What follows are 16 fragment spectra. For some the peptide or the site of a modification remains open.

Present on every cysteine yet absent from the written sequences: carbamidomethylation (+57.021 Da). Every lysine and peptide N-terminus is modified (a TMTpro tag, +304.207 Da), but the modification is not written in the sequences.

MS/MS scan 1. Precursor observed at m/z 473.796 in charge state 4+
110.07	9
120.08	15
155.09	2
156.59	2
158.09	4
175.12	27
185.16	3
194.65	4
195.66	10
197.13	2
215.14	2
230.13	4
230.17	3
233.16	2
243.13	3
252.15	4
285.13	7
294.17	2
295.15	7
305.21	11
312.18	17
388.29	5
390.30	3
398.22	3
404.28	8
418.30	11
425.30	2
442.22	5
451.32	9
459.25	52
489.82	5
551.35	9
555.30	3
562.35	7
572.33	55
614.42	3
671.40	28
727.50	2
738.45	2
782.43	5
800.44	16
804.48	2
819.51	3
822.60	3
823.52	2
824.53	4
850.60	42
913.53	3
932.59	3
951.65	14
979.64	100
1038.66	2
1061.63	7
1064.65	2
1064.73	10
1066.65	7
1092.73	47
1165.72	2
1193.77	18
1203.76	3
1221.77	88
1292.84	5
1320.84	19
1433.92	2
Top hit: IKELEVLFHR
How sure: 99%
Elemental formula: C76[13C]14H148N18[15N]4O21; Theoretical neutral mass: 1891.1540 Da; Taxon: Python bivittatus
Annotation: 175.12 [y1 +R], 312.18 [y2 +H], 156.59 [y2^2+], 459.25 [y3 +F], 230.13 [y3^2+], 572.33 [y4 +L], 671.40 [y5 +V], 800.44 [y6 +E], 913.53 [y7 +L], 418.30 [b1 +I], 850.60 [b2 +K], 979.64 [b3 +E], 1092.73 [b4 +L], 1221.77 [b5 +E], 1320.84 [b6 +V], 1433.92 [b7 +L], 158.09 [y1-NH3], 294.17 [y2-H2O], 295.15 [y2-NH3], 442.22 [y3-NH3], 555.30 [y4-NH3], 782.43 [y6-H2O], 1203.76 [b5-H2O], 390.30 [a1], 822.60 [a2], 951.65 [a3], 1064.73 [a4], 1193.77 [a5], 1292.84 [a6], 215.14 [internal EL-CO], 243.13 [internal EL], 285.13 [internal FH], 398.22 [internal LFH], 562.35 [internal KE], 804.48 [internal KELE], 110.07 [imm. H], 120.08 [imm. F], 305.21 [cleaved tag]

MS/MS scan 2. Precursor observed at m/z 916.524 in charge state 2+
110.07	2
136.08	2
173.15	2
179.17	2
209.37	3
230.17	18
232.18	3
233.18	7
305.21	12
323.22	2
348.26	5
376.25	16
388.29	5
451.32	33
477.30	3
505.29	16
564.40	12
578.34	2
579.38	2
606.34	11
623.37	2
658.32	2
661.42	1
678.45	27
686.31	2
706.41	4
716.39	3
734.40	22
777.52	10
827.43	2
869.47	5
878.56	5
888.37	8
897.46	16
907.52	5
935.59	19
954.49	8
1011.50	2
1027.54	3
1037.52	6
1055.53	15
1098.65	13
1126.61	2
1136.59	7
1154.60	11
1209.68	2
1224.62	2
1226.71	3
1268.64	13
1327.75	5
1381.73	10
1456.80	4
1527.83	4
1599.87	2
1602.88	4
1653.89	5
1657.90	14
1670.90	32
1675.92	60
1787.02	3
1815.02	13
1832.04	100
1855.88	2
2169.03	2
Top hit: AETQYGTVNLK
How sure: 99%
Elemental formula: C69[13C]14H136N16[15N]4O25; Theoretical neutral mass: 1831.0337 Da; Taxon: Python bivittatus
Annotation: 451.32 [y1 +K], 564.40 [y2 +L], 678.45 [y3 +N], 777.52 [y4 +V], 878.56 [y5 +T], 935.59 [y6 +G], 1098.65 [y7 +Y], 1226.71 [y8 +Q], 1327.75 [y9 +T], 1456.80 [y10 +E], 376.25 [b1 +A], 505.29 [b2 +E], 606.34 [b3 +T], 734.40 [b4 +Q], 897.46 [b5 +Y], 954.49 [b6 +G], 1055.53 [b7 +T], 1154.60 [b8 +V], 1268.64 [b9 +N], 1381.73 [b10 +L], 661.42 [y3-NH3], 1209.68 [y8-NH3], 716.39 [b4-H2O], 1037.52 [b7-H2O], 1136.59 [b8-H2O], 348.26 [a1], 477.30 [a2], 578.34 [a3], 706.41 [a4], 869.47 [a5], 1027.54 [a7], 1126.61 [a8], 907.52 [precursor-H2O^2+], 1832.04 [precursor], 136.08 [imm. Y], 305.21 [cleaved tag]

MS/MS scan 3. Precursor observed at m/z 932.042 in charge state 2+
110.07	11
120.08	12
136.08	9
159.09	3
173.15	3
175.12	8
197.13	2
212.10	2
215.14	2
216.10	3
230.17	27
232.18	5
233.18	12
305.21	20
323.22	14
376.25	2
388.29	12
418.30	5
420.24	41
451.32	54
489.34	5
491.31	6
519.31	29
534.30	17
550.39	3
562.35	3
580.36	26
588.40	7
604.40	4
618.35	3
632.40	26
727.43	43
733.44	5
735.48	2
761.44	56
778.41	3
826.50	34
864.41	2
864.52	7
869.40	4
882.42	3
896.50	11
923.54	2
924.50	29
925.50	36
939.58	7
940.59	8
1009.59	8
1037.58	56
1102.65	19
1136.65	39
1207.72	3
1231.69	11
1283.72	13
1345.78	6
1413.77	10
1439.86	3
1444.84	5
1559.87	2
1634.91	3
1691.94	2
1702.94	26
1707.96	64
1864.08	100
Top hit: DVLEYIVFEK
How sure: 99%
Elemental formula: C76[13C]14H141N13[15N]4O24; Theoretical neutral mass: 1862.0686 Da; Taxon: Python bivittatus
Annotation: 451.32 [y1 +K], 580.36 [y2 +E], 727.43 [y3 +F], 826.50 [y4 +V], 939.58 [y5 +I], 1102.65 [y6 +Y], 1231.69 [y7 +E], 420.24 [b1 +D], 519.31 [b2 +V], 632.40 [b3 +L], 761.44 [b4 +E], 924.50 [b5 +Y], 1037.58 [b6 +I], 1136.65 [b7 +V], 1283.72 [b8 +F], 562.35 [y2-H2O], 491.31 [a2], 604.40 [a3], 733.44 [a4], 896.50 [a5], 1009.59 [a6], 923.54 [precursor-NH3^2+], 120.08 [imm. F], 136.08 [imm. Y], 305.21 [cleaved tag]

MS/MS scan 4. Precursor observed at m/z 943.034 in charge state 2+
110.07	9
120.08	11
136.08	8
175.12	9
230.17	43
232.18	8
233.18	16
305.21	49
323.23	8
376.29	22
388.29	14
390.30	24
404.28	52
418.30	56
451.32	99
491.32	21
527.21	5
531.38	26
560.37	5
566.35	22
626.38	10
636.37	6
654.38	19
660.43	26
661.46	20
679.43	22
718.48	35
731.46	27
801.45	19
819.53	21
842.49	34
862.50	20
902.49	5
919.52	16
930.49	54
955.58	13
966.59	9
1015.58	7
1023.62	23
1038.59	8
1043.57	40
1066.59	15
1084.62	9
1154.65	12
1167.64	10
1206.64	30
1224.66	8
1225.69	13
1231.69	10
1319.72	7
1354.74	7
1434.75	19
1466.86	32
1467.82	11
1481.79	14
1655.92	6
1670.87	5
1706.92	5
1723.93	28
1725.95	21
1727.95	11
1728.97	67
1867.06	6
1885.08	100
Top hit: VSYFEIYLDK
How sure: 99%
Elemental formula: C78[13C]14H139N13[15N]4O24; Theoretical neutral mass: 1884.0530 Da
Annotation: 451.32 [y1 +K], 566.35 [y2 +D], 679.43 [y3 +L], 842.49 [y4 +Y], 955.58 [y5 +I], 1084.62 [y6 +E], 1231.69 [y7 +F], 1481.79 [y9 +SY], 404.28 [b1 +V], 491.32 [b2 +S], 654.38 [b3 +Y], 801.45 [b4 +F], 930.49 [b5 +E], 1043.57 [b6 +I], 1206.64 [b7 +Y], 1319.72 [b8 +L], 1434.75 [b9 +D], 636.37 [b3-H2O], 376.29 [a1], 626.38 [a3], 902.49 [a5], 1015.58 [a6], 527.21 [internal SYFE], 120.08 [imm. F], 136.08 [imm. Y], 305.21 [cleaved tag]

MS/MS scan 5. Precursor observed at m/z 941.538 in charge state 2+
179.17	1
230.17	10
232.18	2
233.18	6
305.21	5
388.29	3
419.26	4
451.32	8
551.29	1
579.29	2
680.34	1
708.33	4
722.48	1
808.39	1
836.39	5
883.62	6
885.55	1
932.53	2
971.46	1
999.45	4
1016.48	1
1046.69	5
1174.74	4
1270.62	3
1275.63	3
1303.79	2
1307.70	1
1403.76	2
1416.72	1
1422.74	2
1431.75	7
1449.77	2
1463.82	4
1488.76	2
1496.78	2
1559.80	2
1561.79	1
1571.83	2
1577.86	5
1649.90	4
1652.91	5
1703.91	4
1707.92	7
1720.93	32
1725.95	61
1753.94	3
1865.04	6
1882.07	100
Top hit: NCEQYKK
How sure: 99%
Elemental formula: C64[13C]21H139N15[15N]6O23S; Theoretical neutral mass: 1881.0600 Da
Annotation: 451.32 [y1 +K], 883.62 [y2 +K], 1046.69 [y3 +Y], 1174.74 [y4 +Q], 1303.79 [y5 +E], 1463.82 [y6 +C], 419.26 [b1 +N], 579.29 [b2 +C], 708.33 [b3 +E], 836.39 [b4 +Q], 999.45 [b5 +Y], 1431.75 [b6 +K], 551.29 [a2], 680.34 [a3], 808.39 [a4], 971.46 [a5], 1403.76 [a6], 932.53 [precursor-H2O^2+], 1882.07 [precursor], 305.21 [cleaved tag]

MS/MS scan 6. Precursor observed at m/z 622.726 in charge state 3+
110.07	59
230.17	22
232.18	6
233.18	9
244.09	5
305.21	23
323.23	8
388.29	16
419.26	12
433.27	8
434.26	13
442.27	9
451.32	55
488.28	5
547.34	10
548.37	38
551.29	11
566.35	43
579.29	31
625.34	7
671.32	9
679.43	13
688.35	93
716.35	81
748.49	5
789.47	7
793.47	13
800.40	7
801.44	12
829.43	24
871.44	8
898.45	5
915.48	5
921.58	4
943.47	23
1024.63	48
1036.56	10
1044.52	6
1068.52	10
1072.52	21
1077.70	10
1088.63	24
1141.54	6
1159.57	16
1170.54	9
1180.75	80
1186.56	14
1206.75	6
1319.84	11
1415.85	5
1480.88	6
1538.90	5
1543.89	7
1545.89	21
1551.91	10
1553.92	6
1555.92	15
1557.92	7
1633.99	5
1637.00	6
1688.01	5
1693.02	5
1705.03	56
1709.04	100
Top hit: EIIEGHKK
How sure: 90%
Elemental formula: C66[13C]21H147N15[15N]6O22; Theoretical neutral mass: 1865.1556 Da; Taxon: Python bivittatus
Annotation: 451.32 [y1 +K], 1077.70 [y4 +GHK], 1206.75 [y5 +E], 1319.84 [y6 +I], 434.26 [b1 +E], 547.34 [b2 +I], 789.47 [b4 +IE], 1415.85 [b7 +GHK], 110.07 [imm. H], 305.21 [cleaved tag]

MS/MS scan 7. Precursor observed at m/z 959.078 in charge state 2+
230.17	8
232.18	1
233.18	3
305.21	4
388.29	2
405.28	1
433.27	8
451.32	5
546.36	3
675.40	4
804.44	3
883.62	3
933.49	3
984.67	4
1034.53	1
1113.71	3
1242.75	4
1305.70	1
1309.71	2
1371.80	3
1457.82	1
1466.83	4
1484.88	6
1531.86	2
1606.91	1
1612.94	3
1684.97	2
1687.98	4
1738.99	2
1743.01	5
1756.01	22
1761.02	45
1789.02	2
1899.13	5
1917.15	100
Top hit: QLEEEKTK
How sure: 85%
Not ruled out: QLEEETKK - 15%
The order of two neighbouring residues is in doubt.
Elemental formula: C66[13C]21H148N14[15N]6O26; Theoretical neutral mass: 1916.1400 Da; Taxon: Python bivittatus
Annotation (best match): 451.32 [y1 +K], 984.67 [y3 +KT], 1113.71 [y4 +E], 1242.75 [y5 +E], 1371.80 [y6 +E], 1484.88 [y7 +L], 433.27 [b1 +Q], 546.36 [b2 +L], 675.40 [b3 +E], 804.44 [b4 +E], 933.49 [b5 +E], 1466.83 [b7 +KT], 405.28 [a1], 1917.15 [precursor], 305.21 [cleaved tag]

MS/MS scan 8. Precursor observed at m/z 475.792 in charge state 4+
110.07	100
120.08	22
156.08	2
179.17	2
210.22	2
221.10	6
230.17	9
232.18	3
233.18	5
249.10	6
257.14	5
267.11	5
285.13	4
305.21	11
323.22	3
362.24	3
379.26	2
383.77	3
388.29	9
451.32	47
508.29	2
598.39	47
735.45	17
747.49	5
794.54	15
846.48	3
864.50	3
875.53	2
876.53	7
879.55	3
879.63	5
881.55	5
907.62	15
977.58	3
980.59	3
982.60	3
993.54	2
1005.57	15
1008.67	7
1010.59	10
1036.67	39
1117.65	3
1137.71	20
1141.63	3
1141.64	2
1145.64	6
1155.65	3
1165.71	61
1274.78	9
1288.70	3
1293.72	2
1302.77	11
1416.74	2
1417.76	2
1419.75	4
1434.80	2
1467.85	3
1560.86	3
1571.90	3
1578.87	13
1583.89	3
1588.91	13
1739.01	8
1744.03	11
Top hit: GKLEEHFK
How sure: 99%
Elemental formula: C69[13C]21H145N15[15N]6O22; Theoretical neutral mass: 1899.1400 Da; Taxon: Python bivittatus
Annotation: 451.32 [y1 +K], 598.39 [y2 +F], 735.45 [y3 +H], 864.50 [y4 +E], 993.54 [y5 +E], 362.24 [b1 +G], 794.54 [b2 +K], 907.62 [b3 +L], 1036.67 [b4 +E], 1165.71 [b5 +E], 1302.77 [b6 +H], 846.48 [y4-H2O], 879.63 [a3], 1008.67 [a4], 1137.71 [a5], 1274.78 [a6], 249.10 [internal EH-H2O], 257.14 [internal HF-CO], 267.11 [internal EH], 285.13 [internal HF], 110.07 [imm. H], 120.08 [imm. F], 305.21 [cleaved tag]

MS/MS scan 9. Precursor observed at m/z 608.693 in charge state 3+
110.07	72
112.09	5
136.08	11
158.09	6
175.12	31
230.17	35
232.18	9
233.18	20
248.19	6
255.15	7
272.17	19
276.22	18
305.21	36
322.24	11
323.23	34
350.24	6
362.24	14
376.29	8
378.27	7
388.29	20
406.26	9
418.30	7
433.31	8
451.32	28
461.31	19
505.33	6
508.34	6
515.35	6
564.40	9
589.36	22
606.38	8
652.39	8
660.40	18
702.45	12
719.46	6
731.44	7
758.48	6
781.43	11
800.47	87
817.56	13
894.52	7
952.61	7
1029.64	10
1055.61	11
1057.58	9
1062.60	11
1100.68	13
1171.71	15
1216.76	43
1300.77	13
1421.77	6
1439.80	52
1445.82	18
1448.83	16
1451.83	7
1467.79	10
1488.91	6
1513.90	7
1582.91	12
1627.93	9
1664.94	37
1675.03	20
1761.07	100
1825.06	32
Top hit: GVQAAM(ox)ELKPR
How sure: 99%
Elemental formula: C67[13C]14H140N18[15N]4O22S; Theoretical neutral mass: 1823.0584 Da; Taxon: Python bivittatus
Annotation: 175.12 [y1 +R], 272.17 [y2 +P], 817.56 [y4 +LK], 362.24 [b1 +G], 461.31 [b2 +V], 589.36 [b3 +Q], 660.40 [b4 +A], 731.44 [b5 +A], 158.09 [y1-NH3], 255.15 [y2-NH3], 1029.64 [y6-CH4SO], 1100.68 [y7-CH4SO], 1171.71 [y8-CH4SO], 1445.82 [y10-NH3], 1488.91 [b9-CH4SO], 433.31 [a2], 112.09 [imm. R-NH3], 305.21 [cleaved tag]

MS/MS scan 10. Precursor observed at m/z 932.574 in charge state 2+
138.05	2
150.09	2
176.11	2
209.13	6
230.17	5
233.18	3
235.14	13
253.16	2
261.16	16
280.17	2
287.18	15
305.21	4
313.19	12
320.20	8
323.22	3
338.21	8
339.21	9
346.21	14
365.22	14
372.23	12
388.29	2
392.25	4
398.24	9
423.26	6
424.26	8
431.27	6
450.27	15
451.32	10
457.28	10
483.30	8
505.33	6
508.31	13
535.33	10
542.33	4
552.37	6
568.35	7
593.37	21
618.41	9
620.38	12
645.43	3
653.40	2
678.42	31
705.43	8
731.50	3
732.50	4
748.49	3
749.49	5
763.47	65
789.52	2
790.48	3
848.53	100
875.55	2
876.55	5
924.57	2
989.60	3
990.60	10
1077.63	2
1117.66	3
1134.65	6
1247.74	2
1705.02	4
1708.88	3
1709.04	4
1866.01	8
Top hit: SLLLGSPGSPVTK
How sure: 90%
Elemental formula: C72[13C]14H148N16[15N]4O24; Theoretical neutral mass: 1863.1326 Da; Taxon: Python bivittatus
Annotation: 451.32 [y1 +K], 552.37 [y2 +T], 748.49 [y4 +PV], 989.60 [y7 +PGS], 392.25 [b1 +S], 505.33 [b2 +L], 618.41 [b3 +L], 731.50 [b4 +L], 875.55 [b6 +GS], 305.21 [cleaved tag]

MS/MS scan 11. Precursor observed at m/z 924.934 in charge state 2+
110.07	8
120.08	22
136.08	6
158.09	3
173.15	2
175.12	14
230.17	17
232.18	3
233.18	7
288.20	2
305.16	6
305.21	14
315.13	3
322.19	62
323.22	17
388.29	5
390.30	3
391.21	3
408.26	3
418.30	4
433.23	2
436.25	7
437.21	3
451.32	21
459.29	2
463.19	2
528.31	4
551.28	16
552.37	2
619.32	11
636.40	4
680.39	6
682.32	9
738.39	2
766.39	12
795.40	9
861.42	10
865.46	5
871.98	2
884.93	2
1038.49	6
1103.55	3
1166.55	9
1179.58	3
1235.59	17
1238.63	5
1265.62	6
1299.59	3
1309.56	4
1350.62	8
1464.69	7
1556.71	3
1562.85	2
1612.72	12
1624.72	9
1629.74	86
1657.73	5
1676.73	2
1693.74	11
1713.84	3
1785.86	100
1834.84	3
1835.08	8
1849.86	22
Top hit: MDMLENQVM(ox)DFR
How sure: 99%
Elemental formula: C71[13C]7H126N18[15N]2O25S3; Theoretical neutral mass: 1847.8541 Da; Taxon: Python bivittatus
Annotation: 175.12 [y1 +R], 322.19 [y2 +F], 437.21 [y3 +D], 436.25 [b1 +M], 551.28 [b2 +D], 682.32 [b3 +M], 795.40 [b4 +L], 1038.49 [b6 +EN], 1166.55 [b7 +Q], 1265.62 [b8 +V], 158.09 [y1-NH3], 305.16 [y2-NH3], 619.32 [y5-CH4SO], 861.42 [y7-CH4SO], 1103.55 [y9-CH4SO], 1657.73 [b11-NH3], 408.26 [a1], 120.08 [imm. F], 305.21 [cleaved tag]

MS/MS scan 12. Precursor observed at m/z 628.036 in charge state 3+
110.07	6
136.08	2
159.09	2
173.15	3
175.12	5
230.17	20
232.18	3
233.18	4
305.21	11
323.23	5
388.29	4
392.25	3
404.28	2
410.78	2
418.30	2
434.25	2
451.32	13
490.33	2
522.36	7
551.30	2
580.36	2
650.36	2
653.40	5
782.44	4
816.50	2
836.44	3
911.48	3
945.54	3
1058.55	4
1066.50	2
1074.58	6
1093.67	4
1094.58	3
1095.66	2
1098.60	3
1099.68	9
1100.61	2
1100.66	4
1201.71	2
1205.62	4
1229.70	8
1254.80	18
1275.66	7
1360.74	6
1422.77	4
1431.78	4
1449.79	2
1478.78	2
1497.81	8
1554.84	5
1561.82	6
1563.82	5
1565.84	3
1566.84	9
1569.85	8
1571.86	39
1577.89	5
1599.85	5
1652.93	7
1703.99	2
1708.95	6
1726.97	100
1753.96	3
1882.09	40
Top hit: SKFEEMAK
How sure: 90%
Elemental formula: C66[13C]21H143N13[15N]6O23S; Theoretical neutral mass: 1881.0852 Da; Taxon: Python bivittatus
Annotation: 451.32 [y1 +K], 522.36 [y2 +A], 653.40 [y3 +M], 782.44 [y4 +E], 911.48 [y5 +E], 1058.55 [y6 +F], 392.25 [b1 +S], 1100.66 [b4 +KFE], 1229.70 [b5 +E], 1360.74 [b6 +M], 1431.78 [b7 +A], 1201.71 [a5], 1882.09 [precursor], 305.21 [cleaved tag]

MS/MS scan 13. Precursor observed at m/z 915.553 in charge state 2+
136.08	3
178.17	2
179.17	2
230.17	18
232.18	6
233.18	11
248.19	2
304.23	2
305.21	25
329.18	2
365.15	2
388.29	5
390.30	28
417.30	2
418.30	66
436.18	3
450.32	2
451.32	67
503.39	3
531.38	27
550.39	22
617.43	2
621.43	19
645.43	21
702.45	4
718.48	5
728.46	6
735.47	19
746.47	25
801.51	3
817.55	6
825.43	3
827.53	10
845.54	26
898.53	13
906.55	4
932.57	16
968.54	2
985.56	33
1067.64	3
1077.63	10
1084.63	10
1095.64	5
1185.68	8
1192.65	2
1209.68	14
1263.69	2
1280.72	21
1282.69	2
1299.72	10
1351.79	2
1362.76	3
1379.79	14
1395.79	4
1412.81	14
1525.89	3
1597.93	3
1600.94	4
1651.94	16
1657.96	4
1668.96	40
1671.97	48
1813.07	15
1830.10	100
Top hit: ILNTVSYNAVK
How sure: 99%
Elemental formula: C71[13C]14H142N16[15N]4O23; Theoretical neutral mass: 1829.0908 Da; Taxon: Python bivittatus
Annotation: 451.32 [y1 +K], 550.39 [y2 +V], 621.43 [y3 +A], 735.47 [y4 +N], 898.53 [y5 +Y], 985.56 [y6 +S], 1084.63 [y7 +V], 1185.68 [y8 +T], 1299.72 [y9 +N], 1412.81 [y10 +L], 418.30 [b1 +I], 531.38 [b2 +L], 645.43 [b3 +N], 746.47 [b4 +T], 845.54 [b5 +V], 932.57 [b6 +S], 1095.64 [b7 +Y], 1209.68 [b8 +N], 1280.72 [b9 +A], 1379.79 [b10 +V], 968.54 [y6-NH3], 1282.69 [y9-NH3], 1395.79 [y10-NH3], 728.46 [b4-H2O], 827.53 [b5-H2O], 1077.63 [b7-H2O], 1192.65 [b8-NH3], 1263.69 [b9-NH3], 1362.76 [b10-NH3], 390.30 [a1], 503.39 [a2], 617.43 [a3], 718.48 [a4], 817.55 [a5], 1067.64 [a7], 1351.79 [a10], 906.55 [precursor-H2O^2+], 1830.10 [precursor], 329.18 [internal LNT], 365.15 [internal SYN], 436.18 [internal SYNA], 136.08 [imm. Y], 305.21 [cleaved tag]

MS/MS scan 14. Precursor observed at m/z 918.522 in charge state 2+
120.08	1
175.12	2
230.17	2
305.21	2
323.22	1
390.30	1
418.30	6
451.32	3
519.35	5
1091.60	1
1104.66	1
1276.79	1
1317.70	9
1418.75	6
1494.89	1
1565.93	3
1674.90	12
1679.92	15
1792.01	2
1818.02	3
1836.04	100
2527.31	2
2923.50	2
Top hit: LTPEFLVNCGLLR
How sure: 90%
Elemental formula: C77[13C]7H139N19[15N]2O22S; Theoretical neutral mass: 1835.0300 Da; Taxon: Python bivittatus
Annotation: 175.12 [y1 +R], 1091.60 [y9], 1317.70 [y11 +PE], 1418.75 [y12 +T], 418.30 [b1 +L], 519.35 [b2 +T], 1104.66 [b7], 390.30 [a1], 1836.04 [precursor], 120.08 [imm. F], 305.21 [cleaved tag]

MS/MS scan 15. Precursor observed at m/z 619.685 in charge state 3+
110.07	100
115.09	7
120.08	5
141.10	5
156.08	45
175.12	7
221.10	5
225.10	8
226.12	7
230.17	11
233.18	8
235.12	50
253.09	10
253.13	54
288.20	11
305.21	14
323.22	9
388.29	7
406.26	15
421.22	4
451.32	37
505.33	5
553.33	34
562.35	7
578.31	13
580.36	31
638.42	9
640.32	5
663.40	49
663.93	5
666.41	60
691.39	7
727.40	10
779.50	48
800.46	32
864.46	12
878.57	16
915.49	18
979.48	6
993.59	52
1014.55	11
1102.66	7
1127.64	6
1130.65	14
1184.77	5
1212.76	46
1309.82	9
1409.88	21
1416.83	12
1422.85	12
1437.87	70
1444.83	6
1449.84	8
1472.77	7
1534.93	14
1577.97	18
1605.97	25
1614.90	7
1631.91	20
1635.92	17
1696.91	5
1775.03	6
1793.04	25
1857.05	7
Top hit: TFILVDHM(ox)EK
How sure: 99%
Elemental formula: C72[13C]14H139N15[15N]4O23S; Theoretical neutral mass: 1856.0363 Da; Taxon: Python bivittatus
Annotation: 451.32 [y1 +K], 580.36 [y2 +E], 727.40 [y3 +M(ox)], 864.46 [y4 +H], 979.48 [y5 +D], 406.26 [b1 +T], 553.33 [b2 +F], 666.41 [b3 +I], 779.50 [b4 +L], 878.57 [b5 +V], 993.59 [b6 +D], 1130.65 [b7 +H], 562.35 [y2-H2O], 663.40 [y3-CH4SO], 800.46 [y4-CH4SO], 915.49 [y5-CH4SO], 1014.55 [y6-CH4SO], 1127.64 [y7-CH4SO], 638.42 [a3], 1102.66 [a7], 1857.05 [precursor], 110.07 [imm. H], 120.08 [imm. F], 305.21 [cleaved tag]

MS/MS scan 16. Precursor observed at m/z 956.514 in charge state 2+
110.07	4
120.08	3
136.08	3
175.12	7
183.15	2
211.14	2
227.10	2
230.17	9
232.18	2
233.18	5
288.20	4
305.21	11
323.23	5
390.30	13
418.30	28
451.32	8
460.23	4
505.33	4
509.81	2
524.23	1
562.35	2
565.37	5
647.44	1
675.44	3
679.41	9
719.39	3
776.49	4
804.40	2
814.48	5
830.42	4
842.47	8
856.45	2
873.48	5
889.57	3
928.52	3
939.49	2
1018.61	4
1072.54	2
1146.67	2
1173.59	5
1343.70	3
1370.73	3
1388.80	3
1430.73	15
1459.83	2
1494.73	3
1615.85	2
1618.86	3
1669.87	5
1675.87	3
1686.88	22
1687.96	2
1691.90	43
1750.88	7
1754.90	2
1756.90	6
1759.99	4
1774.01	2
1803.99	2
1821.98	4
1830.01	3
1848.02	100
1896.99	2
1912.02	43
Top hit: ISGLTLEQLEAM(ox)MR
How sure: 50%
Not ruled out: ISGLTLEQLEAMM(ox)R - 45%
The doubt is over which residue is modified.
Taxon: Python bivittatus
Annotation (best match): 175.12 [y1 +R], 524.23 [y4 +AM(ox)M], 1494.73 [y13], 418.30 [b1 +I], 505.33 [b2 +S], 562.35 [b3 +G], 675.44 [b4 +L], 776.49 [b5 +T], 889.57 [b6 +L], 1018.61 [b7 +E], 1146.67 [b8 +Q], 1388.80 [b10 +LE], 1459.83 [b11 +A], 460.23 [y4-CH4SO], 830.42 [y7-CH4SO], 1072.54 [y9-CH4SO], 1173.59 [y10-CH4SO], 1343.70 [y12-CH4SO], 1430.73 [y13-CH4SO], 390.30 [a1], 647.44 [a4], 1912.02 [precursor], 305.21 [cleaved tag]

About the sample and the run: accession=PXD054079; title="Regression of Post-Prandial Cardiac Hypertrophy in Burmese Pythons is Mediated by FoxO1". Origin (species): Python bivittatus. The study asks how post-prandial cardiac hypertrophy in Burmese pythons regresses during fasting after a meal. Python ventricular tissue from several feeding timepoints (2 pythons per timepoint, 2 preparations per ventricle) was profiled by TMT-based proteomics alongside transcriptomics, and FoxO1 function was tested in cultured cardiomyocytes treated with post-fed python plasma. Protein cleavage by trypsin. Mass spectrometer: Q Exactive HF-X. Fragments with a clear isotope pattern were recalculated as singly charged ions.